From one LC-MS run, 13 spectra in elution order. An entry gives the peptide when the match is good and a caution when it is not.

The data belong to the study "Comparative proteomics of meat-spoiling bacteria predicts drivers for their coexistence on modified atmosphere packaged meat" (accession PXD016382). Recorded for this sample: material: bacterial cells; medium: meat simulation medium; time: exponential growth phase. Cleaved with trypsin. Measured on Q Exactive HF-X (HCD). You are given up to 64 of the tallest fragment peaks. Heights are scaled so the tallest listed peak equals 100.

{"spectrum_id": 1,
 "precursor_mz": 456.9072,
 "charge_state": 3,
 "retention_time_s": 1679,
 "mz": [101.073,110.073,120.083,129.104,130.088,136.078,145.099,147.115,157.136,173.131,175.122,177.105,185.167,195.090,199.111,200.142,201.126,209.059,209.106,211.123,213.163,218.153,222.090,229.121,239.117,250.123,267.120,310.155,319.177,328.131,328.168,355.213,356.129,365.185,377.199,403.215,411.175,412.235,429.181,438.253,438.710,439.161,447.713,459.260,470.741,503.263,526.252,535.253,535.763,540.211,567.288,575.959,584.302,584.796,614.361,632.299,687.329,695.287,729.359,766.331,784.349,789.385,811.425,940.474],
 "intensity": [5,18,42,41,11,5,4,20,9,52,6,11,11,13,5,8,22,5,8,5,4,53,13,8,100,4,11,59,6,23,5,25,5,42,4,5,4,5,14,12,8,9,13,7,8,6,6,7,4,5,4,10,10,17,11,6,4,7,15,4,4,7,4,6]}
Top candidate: TVVEENIQHSGR
Match probability: 85%
Not ruled out: anything else [15%]
Calculated monoisotopic mass: 1367.6793 Da
Fragment annotation: 101.073 [immonium Q], 110.073 [immonium H], 173.131 [a2], 175.122 [y1], 201.126 [b2], 319.177 [y3], 470.741 [y8++], 526.252 [y9-H2O++], 535.253 [y9++], 584.302 [y5], 584.796 [y10++], 811.425 [y7], 940.474 [y8]

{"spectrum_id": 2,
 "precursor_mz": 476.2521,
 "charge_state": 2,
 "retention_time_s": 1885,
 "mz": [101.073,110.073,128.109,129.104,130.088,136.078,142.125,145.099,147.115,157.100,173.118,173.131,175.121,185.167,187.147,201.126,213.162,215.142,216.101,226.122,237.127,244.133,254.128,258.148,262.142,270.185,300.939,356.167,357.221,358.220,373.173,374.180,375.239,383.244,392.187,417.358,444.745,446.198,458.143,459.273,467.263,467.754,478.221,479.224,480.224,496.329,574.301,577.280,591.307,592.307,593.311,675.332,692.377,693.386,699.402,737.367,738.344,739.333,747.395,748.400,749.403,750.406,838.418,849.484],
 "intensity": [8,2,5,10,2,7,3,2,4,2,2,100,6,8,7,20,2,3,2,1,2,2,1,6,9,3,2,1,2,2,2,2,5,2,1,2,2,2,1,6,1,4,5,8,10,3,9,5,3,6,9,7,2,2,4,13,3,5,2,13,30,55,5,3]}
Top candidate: ITYDGQVR
Match probability: 80%
Not ruled out: anything else [20%]
Fragment annotation: 101.073 [immonium Q], 136.078 [immonium Y], 175.121 [y1], 187.147 [a2], 215.142 [b2], 459.273 [y4], 574.301 [y5], 737.367 [y6], 838.418 [y7]

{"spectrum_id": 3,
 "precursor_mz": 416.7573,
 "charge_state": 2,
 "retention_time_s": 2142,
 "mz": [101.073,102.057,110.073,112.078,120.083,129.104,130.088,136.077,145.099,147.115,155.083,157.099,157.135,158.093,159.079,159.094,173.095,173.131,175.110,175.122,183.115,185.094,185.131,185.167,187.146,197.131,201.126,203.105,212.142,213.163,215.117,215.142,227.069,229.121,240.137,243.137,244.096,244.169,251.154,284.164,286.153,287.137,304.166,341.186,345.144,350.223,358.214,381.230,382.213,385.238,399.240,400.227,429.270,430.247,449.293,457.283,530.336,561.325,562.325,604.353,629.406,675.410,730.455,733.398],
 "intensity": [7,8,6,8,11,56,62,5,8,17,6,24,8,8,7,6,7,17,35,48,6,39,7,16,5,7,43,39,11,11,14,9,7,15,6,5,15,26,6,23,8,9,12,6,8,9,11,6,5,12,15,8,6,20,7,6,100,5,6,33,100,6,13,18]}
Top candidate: TTVLIER at M+1
Match probability: 99%
Not ruled out: none in contention
Calculated monoisotopic mass: 830.4862 Da
Fragment annotation: 102.057 [immonium E], 158.093 [y1-NH3], 173.131 [internal TV-CO], 175.110 [a2], 175.122 [y1], 183.115 [internal TV-H2O], 185.094 [b2-H2O], 185.167 [internal VL-CO], 201.126 [internal TV], 203.105 [b2], 213.163 [internal VL], 215.142 [internal IE-CO], 243.137 [internal IE], 284.164 [b3-H2O], 286.153 [y2-H2O], 287.137 [y2-NH3], 304.166 [y2], 399.240 [y3-H2O], 400.227 [y3-NH3], 530.336 [y4], 629.406 [y5], 730.455 [y6]

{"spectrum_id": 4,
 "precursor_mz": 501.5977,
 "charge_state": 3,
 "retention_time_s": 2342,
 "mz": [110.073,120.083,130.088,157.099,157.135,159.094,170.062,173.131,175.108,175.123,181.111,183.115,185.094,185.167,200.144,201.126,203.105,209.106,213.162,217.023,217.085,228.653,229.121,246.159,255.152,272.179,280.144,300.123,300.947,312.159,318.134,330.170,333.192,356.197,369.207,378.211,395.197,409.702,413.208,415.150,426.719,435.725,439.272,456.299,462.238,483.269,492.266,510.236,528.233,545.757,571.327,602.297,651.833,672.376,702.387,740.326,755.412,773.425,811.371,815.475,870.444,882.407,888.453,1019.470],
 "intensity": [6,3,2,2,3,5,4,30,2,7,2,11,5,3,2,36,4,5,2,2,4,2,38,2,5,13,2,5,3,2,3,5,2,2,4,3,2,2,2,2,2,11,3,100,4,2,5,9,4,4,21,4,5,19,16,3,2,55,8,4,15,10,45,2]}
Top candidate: SLVLAHAAYDETGR
Match probability: 99%
Not ruled out: none in contention
Calculated monoisotopic mass: 1501.7525 Da
Fragment annotation: 110.073 [immonium H], 173.131 [a2], 175.123 [y1], 183.115 [b2-H2O], 201.126 [b2], 280.144 [internal AHA], 333.192 [y3], 462.238 [y4], 510.236 [y9++], 545.757 [y10++], 602.297 [y11++], 651.833 [y12++], 740.326 [y6], 811.371 [y7], 882.407 [y8], 1019.470 [y9]

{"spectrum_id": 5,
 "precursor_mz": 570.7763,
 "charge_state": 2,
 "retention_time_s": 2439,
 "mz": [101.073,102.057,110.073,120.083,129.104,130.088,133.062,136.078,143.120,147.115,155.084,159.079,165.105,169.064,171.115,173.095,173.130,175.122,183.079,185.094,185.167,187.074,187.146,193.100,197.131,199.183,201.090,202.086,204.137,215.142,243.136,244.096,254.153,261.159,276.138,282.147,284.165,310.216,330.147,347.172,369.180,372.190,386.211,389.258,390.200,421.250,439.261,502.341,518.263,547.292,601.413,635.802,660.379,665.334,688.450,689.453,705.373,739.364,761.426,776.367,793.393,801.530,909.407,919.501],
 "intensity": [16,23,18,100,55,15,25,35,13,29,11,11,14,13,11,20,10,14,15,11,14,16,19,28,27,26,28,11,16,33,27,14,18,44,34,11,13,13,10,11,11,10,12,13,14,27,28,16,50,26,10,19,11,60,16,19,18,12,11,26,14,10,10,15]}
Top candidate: EAFQFGAE(+57.02)GK
Match probability: 70%
Not ruled out: anything else [30%]
Fragment annotation: 101.073 [immonium Q], 102.057 [a1], 120.083 [immonium F], 129.104 [y1-H2O], 130.088 [y1-NH3], 147.115 [y1], 173.095 [a2], 183.079 [b2-H2O], 201.090 [b2], 204.137 [y2], 276.138 [internal FGA], 330.147 [b3-H2O], 372.190 [y3-H2O], 390.200 [y3], 518.263 [y5], 665.334 [y6], 776.367 [y7-NH3], 793.393 [y7]

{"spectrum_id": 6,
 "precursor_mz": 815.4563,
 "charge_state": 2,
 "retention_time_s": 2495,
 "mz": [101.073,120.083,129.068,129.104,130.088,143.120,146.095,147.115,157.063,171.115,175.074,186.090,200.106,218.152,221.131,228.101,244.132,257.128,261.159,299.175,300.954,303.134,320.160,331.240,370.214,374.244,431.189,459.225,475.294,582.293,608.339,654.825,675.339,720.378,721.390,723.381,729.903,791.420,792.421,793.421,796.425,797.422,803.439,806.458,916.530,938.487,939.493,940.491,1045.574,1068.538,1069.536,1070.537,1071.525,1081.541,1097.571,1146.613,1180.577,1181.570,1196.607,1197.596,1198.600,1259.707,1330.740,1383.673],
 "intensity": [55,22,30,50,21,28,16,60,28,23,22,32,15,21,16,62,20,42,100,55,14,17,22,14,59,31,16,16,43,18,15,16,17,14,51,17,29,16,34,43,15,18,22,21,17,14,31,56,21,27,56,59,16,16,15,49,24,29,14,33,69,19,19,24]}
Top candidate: AVQALTEIKNDDLAK at M+1
Match probability: 99%
Not ruled out: none in contention
Calculated monoisotopic mass: 1627.8781 Da
Fragment annotation: 101.073 [immonium Q], 129.104 [y1-H2O], 130.088 [y1-NH3], 143.120 [a2], 147.115 [y1], 171.115 [b2], 218.152 [y2], 299.175 [b3], 331.240 [y3], 370.214 [b4], 675.339 [y6], 721.390 [y13-NH3++], 729.903 [y13++], 803.439 [y7], 916.530 [y8], 1045.574 [y9], 1146.613 [y10], 1259.707 [y11], 1330.740 [y12]

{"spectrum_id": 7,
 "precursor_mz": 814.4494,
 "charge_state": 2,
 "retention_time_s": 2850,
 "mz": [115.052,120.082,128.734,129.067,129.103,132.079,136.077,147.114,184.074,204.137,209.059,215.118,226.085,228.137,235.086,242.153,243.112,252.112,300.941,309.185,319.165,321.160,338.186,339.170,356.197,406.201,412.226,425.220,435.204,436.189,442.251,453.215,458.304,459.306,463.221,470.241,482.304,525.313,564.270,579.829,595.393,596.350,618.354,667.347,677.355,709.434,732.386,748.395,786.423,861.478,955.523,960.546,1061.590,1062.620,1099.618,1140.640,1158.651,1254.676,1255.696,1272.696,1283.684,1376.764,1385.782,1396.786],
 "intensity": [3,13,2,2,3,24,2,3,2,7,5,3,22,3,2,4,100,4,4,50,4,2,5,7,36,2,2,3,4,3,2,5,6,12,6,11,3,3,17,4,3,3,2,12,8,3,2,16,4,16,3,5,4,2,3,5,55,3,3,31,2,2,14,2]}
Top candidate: NQINPTVIAITGSN(+0.98)GK
Match probability: 99%
Not ruled out: none in contention
Calculated monoisotopic mass: 1626.8577 Da
Fragment annotation: 129.103 [y1-H2O], 147.114 [y1], 204.137 [y2], 215.118 [a2], 226.085 [b2-NH3], 228.137 [internal IN], 242.153 [internal QI], 243.112 [b2], 319.165 [y3], 338.186 [b3-H2O], 339.170 [b3-NH3], 356.197 [b3], 406.201 [y4], 412.226 [internal NPTV], 453.215 [b4-NH3], 463.221 [y5], 470.241 [b4], 482.304 [internal PTVIA], 564.270 [y6], 579.829 [y12++], 595.393 [internal PTVIAI], 677.355 [y7], 748.395 [y8], 861.478 [y9], 960.546 [y10], 1061.590 [y11], 1140.640 [y12-H2O], 1158.651 [y12], 1254.676 [y13-H2O], 1272.696 [y13], 1385.782 [y14]

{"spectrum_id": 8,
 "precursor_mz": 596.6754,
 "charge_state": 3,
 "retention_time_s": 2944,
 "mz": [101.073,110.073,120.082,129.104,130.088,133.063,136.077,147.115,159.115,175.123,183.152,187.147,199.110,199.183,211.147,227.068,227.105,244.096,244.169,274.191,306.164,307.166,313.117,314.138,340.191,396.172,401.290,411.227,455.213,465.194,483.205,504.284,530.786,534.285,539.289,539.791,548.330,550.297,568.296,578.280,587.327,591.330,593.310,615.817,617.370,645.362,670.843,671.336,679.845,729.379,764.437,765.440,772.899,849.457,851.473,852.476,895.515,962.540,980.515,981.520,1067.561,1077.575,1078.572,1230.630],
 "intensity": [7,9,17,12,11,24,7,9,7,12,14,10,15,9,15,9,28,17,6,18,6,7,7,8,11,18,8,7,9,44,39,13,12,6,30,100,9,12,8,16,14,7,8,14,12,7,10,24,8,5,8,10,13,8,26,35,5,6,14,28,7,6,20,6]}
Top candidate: none found

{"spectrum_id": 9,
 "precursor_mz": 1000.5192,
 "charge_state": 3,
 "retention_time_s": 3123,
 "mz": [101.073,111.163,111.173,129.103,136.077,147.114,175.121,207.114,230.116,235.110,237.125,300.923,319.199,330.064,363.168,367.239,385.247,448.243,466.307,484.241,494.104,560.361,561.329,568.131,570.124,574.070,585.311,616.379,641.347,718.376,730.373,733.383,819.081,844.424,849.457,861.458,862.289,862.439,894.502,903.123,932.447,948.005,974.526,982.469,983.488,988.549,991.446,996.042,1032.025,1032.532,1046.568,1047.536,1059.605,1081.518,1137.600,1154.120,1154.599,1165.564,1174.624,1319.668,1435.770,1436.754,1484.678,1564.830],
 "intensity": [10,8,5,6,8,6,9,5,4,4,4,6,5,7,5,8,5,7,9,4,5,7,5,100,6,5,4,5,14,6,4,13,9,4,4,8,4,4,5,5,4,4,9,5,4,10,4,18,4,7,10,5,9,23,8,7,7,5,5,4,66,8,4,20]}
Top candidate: AYQTTQSQTPLGTN(+0.98)GYLDVTLADGTVKR
Match probability: 60%
Not ruled out: anything else [40%]
Fragment annotation: 101.073 [immonium Q], 136.077 [immonium Y], 175.121 [y1], 207.114 [a2], 235.110 [b2], 363.168 [b3], 560.361 [y5], 862.439 [y16++], 991.446 [b9-H2O], 996.042 [y19++], 1046.568 [y20++], 1059.605 [y10], 1154.120 [y22++], 1174.624 [y11]

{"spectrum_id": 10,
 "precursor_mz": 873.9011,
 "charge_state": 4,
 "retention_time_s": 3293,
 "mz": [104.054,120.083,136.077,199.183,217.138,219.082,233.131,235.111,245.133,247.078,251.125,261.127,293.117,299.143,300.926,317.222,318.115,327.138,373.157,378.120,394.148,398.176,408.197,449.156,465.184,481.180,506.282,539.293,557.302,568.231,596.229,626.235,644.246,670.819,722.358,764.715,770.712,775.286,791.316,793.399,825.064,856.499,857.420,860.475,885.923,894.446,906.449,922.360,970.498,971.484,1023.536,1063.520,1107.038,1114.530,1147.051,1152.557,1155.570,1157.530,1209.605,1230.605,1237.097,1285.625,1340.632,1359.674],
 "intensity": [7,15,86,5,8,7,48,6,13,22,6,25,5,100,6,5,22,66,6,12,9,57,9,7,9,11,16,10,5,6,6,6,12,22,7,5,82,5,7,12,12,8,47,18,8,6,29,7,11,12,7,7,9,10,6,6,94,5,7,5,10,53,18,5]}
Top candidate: YYAMDMFPYPSGQGLHVGHPEGYTATDIMSR at M+1
Match probability: 99%
Not ruled out: none in contention
Calculated monoisotopic mass: 3490.5421 Da
Fragment annotation: 104.054 [immonium M], 120.083 [immonium F], 136.077 [immonium Y], 219.082 [internal MS], 233.131 [internal PY-CO], 235.111 [internal YA], 245.133 [y4-NH3++], 247.078 [internal MD], 261.127 [internal PY], 299.143 [a2], 318.115 [internal AMD], 327.138 [b2], 378.120 [internal MDM], 394.148 [internal DMF], 398.176 [b3], 408.197 [internal FPY], 449.156 [internal AMDM], 481.180 [internal YAMD], 506.282 [y4], 626.235 [b5-H2O], 644.246 [b5], 670.819 [y12++], 722.358 [y6], 770.712 [y22+++], 775.286 [b6], 793.399 [y7], 825.064 [y23+++], 857.420 [y24+++], 885.923 [y16++], 894.446 [y8], 906.449 [y25+++], 922.360 [b7], 1063.520 [y20++], 1107.038 [y21++], 1114.530 [y10], 1147.051 [y22-NH3++], 1155.570 [y22++], 1237.097 [y23++], 1285.625 [y24++], 1340.632 [y12]

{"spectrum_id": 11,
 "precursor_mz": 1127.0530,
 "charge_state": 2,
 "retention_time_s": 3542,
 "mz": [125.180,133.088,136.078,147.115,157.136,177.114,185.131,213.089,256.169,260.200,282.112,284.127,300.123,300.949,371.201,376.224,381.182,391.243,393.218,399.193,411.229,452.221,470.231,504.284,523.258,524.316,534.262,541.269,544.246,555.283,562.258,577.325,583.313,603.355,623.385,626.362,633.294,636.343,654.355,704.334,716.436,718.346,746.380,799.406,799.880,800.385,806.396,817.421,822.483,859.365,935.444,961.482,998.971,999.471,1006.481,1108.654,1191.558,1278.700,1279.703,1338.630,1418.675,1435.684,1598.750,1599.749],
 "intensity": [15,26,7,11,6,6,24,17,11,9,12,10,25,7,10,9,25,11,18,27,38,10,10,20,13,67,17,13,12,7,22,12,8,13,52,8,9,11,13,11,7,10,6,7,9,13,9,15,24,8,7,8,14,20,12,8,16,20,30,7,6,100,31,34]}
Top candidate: IAAPDSVYPFGQAENDWMIK at M+1
Match probability: 99%
Not ruled out: none in contention
Calculated monoisotopic mass: 2251.0620 Da
Fragment annotation: 136.078 [immonium Y], 147.115 [y1], 157.136 [a2], 185.131 [b2], 256.169 [b3], 260.200 [y2], 282.112 [internal PDS-H2O], 284.127 [internal APD], 300.123 [internal PDS], 391.243 [y3], 399.193 [internal PDSV], 555.283 [b6], 562.258 [internal PDSVY], 577.325 [y4], 626.362 [a7], 636.343 [b7-H2O], 654.355 [b7], 718.346 [y12++], 799.406 [b8-H2O], 799.880 [y13++], 800.385 [y13++ M+1], 806.396 [y6], 817.421 [b8], 935.444 [y7], 998.971 [y17++], 999.471 [y17++ M+1], 1006.481 [y8], 1191.558 [y10], 1338.630 [y11], 1435.684 [y12], 1598.750 [y13], 1599.749 [y13 M+1]

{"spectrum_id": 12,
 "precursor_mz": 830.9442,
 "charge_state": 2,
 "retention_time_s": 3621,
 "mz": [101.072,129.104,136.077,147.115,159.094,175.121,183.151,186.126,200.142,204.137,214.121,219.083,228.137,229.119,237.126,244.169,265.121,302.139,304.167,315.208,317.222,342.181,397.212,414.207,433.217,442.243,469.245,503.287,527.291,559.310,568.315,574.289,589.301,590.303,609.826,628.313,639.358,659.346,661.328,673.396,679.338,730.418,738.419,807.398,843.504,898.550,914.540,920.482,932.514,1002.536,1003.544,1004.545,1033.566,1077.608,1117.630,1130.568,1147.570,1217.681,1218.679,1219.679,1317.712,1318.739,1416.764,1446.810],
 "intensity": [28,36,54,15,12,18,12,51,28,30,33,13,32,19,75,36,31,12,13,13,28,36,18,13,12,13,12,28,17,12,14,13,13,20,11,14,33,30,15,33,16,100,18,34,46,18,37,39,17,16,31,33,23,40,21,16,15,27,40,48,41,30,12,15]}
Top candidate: IDVNWLLN(+0.98)DVYAPK
Match probability: 85%
Not ruled out: anything else [15%]
Calculated monoisotopic mass: 1659.8508 Da
Fragment annotation: 129.104 [y1-H2O], 136.077 [immonium Y], 147.115 [y1], 159.094 [immonium W], 229.119 [b2], 244.169 [y2], 315.208 [y3], 442.243 [b4], 628.313 [b5], 807.398 [y7], 920.482 [y8], 1033.566 [y9]

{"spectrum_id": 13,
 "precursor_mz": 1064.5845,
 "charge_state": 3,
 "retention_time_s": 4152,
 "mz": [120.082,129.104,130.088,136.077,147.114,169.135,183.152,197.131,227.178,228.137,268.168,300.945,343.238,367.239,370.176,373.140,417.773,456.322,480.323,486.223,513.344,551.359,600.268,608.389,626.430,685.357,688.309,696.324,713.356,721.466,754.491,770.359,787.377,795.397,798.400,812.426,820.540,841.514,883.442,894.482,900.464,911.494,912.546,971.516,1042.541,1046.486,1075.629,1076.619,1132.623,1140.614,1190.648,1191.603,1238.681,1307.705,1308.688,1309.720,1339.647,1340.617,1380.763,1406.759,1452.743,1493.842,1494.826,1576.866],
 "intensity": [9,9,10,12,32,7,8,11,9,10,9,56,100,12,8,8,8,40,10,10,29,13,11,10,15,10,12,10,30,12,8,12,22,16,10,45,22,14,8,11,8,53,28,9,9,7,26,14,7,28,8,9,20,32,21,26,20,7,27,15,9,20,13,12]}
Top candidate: AGDEINIVVPTGNFGNVLAAYYASQIGLPVK at M+1
Match probability: 98%
Not ruled out: none in contention
Calculated monoisotopic mass: 3189.6710 Da
Fragment annotation: 120.082 [immonium F], 129.104 [y1-H2O], 130.088 [y1-NH3], 136.077 [immonium Y], 147.114 [y1], 169.135 [internal VP-CO], 197.131 [internal VP], 228.137 [internal IN], 268.168 [internal GLP], 343.238 [y3], 367.239 [internal GLPV], 370.176 [internal PTGN], 373.140 [b4], 456.322 [y4], 486.223 [b5], 513.344 [y5], 600.268 [b6], 626.430 [y6], 685.357 [a7], 696.324 [b7-NH3], 713.356 [b7], 754.491 [y7], 795.397 [b8-NH3], 812.426 [b8], 841.514 [y8], 911.494 [b9], 912.546 [y9], 1075.629 [y10], 1140.614 [y22++], 1238.681 [y11], 1309.720 [y12], 1380.763 [y13], 1493.842 [y14]